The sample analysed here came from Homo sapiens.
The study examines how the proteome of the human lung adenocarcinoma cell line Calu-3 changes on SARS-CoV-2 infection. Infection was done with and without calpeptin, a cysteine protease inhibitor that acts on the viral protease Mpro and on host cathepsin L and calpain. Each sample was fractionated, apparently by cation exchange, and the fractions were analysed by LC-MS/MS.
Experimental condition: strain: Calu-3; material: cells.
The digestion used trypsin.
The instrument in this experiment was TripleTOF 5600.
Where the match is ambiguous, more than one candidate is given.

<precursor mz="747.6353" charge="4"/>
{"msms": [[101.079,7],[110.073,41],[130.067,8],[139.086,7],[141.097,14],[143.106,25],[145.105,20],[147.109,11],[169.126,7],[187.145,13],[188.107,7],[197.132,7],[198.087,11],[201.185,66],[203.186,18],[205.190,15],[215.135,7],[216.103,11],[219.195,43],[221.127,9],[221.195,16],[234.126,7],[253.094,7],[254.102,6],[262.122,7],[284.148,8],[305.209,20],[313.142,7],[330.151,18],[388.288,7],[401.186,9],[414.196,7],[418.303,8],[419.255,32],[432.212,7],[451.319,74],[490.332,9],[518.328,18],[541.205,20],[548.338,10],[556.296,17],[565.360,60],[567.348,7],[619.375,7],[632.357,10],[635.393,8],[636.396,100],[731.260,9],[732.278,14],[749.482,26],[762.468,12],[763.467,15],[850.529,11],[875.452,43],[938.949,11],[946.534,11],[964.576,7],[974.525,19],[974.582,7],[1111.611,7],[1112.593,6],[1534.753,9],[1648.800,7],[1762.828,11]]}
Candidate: [iTRAQ8plex]-NVNNEVHFFENNNFNTIANK[iTRAQ8plex] (99%)
Modified residues: an iTRAQ 8-plex tag on the N-terminus and an iTRAQ 8-plex tag on K20; Molecular formula: C118[13C]14H199N37[15N]2O40; Error: -0.9 ppm; Intensity explained: 48%; Backbone bonds with an ion: 16 of 19; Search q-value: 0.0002; Protein match: Eukaryotic translation initiation factor 2A (EIF2A, Q9BY44); Protein positions: 145-164; Measured neutral mass: 2986.512 Da; Stretches of unproven order: N4-E5, F8-E10
Interpreted peaks:
* 636.396 = y(3)
* 451.319 = y(1)
* 565.360 = y(2)
* 875.452 = b(5)
* 110.073 = immonium H
* 419.255 = b(1)
* 749.482 = y(4)
* 974.525 = b(6)
* 518.328 = b(2)
* 556.296 = b(7)(2+)
* 1762.828 = b(12)
* 850.529 = y(5)
* 938.949 = b(13)(2+)
* 632.357 = b(3)
* 548.338 = y(2)-NH3
* 490.332 = a(2)
* 1534.753 = b(10)
* 964.576 = y(6)
* 1648.800 = b(11)
* 619.375 = y(3)-NH3